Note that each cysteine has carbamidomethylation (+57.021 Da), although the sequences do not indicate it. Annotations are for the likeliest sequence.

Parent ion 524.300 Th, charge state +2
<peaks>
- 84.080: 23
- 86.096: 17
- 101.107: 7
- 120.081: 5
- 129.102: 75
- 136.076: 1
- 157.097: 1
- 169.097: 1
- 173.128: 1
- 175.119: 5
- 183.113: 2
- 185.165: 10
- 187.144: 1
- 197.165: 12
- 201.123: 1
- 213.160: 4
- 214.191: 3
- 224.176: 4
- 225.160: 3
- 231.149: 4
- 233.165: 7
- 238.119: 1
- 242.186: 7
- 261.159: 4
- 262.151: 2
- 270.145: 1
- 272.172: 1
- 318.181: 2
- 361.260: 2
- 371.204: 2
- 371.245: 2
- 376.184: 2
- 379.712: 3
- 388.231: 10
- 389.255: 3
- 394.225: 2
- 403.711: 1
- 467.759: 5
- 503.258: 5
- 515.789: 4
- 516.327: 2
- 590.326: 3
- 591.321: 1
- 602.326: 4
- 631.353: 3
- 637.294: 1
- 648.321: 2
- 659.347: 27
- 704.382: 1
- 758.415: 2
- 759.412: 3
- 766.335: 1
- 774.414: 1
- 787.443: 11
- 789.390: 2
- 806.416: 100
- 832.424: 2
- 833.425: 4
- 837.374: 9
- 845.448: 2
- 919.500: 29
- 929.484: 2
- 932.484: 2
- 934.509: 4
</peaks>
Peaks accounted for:
m/z 175.12: y1 +R
m/z 388.23: y3 +NV
m/z 503.26: y4 +D
m/z 602.33: y5 +V
m/z 659.35: y6 +G
m/z 806.42: y7 +F
m/z 403.71: y7++
m/z 919.50: y8 +I
m/z 242.19: b2 +KI
m/z 389.26: b3 +F
m/z 774.41: b7
m/z 371.20: y3-NH3
m/z 789.39: y7-NH3
m/z 224.18: b2-H2O
m/z 225.16: b2-NH3
m/z 371.25: b3-H2O
m/z 101.11: a1
m/z 214.19: a2
m/z 361.26: a3
m/z 515.79: p-NH3++
m/z 129.10: internal GV-CO
m/z 157.10: internal GV
m/z 233.17: internal IF-CO
m/z 261.16: internal IF
m/z 318.18: internal IFG
m/z 84.08: imm K-NH3
m/z 86.10: imm L/I
m/z 120.08: imm F
Shortlist:
  KIFGVDNVR (almost certain, 99%)
Modified residues: none | Elemental formula: C47H78N14O13 | Cleavages seen: 8 of 8 | Residues the ladder does not order: none
Apparently also in the isolation window: LSSPATLNSR, charge 2, m/z 523.28; its peaks: b2 201.12, y2 262.15, y5 590.33, y7 758.42, y8 845.45, y9 932.48

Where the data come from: Sampled organism(s): Prevotella intermedia ATCC 25611 = DSM 20706. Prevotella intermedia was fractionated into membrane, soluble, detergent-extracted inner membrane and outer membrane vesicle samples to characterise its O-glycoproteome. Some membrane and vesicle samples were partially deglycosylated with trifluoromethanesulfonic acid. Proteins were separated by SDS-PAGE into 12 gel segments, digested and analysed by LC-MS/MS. The sample: strain: ATCC 25611. Digestion: trypsin. Analysis was carried out on Orbitrap Fusion Lumos.